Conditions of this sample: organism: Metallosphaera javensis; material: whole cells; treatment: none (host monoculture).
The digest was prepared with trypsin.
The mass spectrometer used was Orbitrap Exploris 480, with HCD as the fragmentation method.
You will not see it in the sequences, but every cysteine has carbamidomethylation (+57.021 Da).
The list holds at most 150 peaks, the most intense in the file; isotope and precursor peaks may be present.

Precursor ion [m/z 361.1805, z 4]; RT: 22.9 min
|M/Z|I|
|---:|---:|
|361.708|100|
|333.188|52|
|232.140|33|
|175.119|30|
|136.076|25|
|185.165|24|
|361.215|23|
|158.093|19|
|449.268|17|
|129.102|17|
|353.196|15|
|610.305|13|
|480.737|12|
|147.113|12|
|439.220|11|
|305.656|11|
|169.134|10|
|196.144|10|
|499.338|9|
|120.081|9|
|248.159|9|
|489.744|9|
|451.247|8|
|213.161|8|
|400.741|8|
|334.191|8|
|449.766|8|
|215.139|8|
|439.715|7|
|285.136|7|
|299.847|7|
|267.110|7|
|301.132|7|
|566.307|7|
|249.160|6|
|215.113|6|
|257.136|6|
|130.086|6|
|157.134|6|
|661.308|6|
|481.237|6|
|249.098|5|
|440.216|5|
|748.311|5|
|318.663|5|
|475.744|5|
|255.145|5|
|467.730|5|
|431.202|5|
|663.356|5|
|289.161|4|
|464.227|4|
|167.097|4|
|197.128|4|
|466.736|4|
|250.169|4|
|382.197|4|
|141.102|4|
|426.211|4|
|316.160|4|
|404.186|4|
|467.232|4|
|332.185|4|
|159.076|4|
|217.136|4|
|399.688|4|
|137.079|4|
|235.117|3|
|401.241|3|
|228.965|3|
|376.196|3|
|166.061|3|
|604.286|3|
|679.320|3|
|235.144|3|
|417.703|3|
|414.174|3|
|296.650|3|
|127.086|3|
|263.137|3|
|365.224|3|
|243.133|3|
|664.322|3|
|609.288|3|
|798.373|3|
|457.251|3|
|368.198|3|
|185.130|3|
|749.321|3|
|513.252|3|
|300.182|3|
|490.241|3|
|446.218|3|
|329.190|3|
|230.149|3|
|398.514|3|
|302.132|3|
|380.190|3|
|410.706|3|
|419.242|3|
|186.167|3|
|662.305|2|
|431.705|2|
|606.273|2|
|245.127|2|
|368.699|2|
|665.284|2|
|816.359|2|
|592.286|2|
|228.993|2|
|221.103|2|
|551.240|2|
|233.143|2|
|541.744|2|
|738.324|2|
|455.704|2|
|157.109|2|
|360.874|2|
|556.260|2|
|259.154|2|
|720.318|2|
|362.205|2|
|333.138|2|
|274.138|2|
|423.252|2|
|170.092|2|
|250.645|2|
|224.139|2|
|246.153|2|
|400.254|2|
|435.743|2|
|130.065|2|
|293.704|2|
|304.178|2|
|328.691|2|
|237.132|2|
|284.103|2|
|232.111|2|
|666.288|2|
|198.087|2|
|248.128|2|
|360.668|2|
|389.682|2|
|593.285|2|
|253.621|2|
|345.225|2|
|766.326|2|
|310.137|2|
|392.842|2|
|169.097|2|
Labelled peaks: 175.119 is y(1), 232.140 is y(2), 333.188 is y(3), 167.097 is y(3)^2, 464.227 is y(4), 679.320 is y(7), 213.161 is b(2), 382.197 is b(6)^2, 410.706 is b(7)^2, 274.138 is b(7)^3, 439.220 is b(8)^2, 489.744 is b(9)^2, 157.109 is y(1)-H2O, 158.093 is y(1)-NH3, 215.113 is y(2)-NH3, 316.160 is y(3)-NH3, 446.218 is y(4)-H2O, 604.286 is y(6)-H2O, 661.308 is y(7)-H2O, 798.373 is y(8)-H2O, 399.688 is y(8)-H2O^2, 606.273 is y(11)-H2O^2, 480.737 is b(9)-H2O^2, 185.165 is a(2), 481.237 is parent^3, 380.190 is internal-LEH, 414.174 is internal-EHF, 551.240 is internal-EHFH, 120.081 is imm(F), 186.167 is a(2) M+1, 233.143 is y(2) M+1, 334.191 is y(3) M+1, 490.241 is b(9)^2 M+1
Suggested sequence: VLEHFHGGTMTGR
Certainty: 99%
Formula: C62H96N20O18S; Theoretical neutral mass: 1440.6932 Da; Precursor error: -0.2 ppm; Intensity explained: 32%; Cleavages seen: 8 of 12; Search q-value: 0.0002; Observed mass: 1440.693 Da; Stretches of unproven order: V1-L2, E3-H6